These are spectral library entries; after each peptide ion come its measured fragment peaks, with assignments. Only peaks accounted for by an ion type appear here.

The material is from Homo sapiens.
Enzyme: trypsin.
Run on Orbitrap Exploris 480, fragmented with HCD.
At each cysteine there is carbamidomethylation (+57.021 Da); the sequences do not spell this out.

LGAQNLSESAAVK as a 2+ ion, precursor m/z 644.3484
  129.066 = 5 <internal GA>
  129.102 = 8 <y1-H2O>
  130.087 = 5 <y1-NH3>
  143.119 = 3 <a2>
  147.113 = 15 <y1>
  171.113 = 24 <b2>
  200.103 = 11 <internal AQ>
  242.149 = 10 <b3>
  243.108 = 4 <internal QN>
  246.181 = 10 <y2>
  257.124 = 7 <internal GAQ>
  314.145 = 4 <internal AQN>
  317.217 = 8 <y3>
  370.208 = 13 <b4>
  388.256 = 5 <y4>
  467.224 = 19 <b5-NH3>
  475.288 = 14 <y5>
  484.247 = 9 <b5>
  514.770 = 17 <y10-H2O++>
  523.777 = 5 <y10++>
  550.783 = 5 <y11-NH3++>
  559.293 = 3 <y11++>
  580.307 = 7 <b6-NH3>
  597.337 = 7 <b6>
  604.331 = 17 <y6>
  635.332 = 6 <p-H2O++>
  635.829 = 12 <p-NH3++>
  666.350 = 4 <b7-H2O>
  691.360 = 100 <y7>
  804.445 = 35 <y8>
  900.454 = 4 <b9>
  901.464 = 8 <y9-NH3>
  918.487 = 70 <y9>
  1029.510 = 14 <y10-NH3>
  1042.519 = 4 <b11>
  1046.542 = 17 <y10>
  1117.582 = 7 <y11>
  1157.582 = 3 <y12-NH3>
  1174.599 = 18 <y12>
Estimated probability: 0.99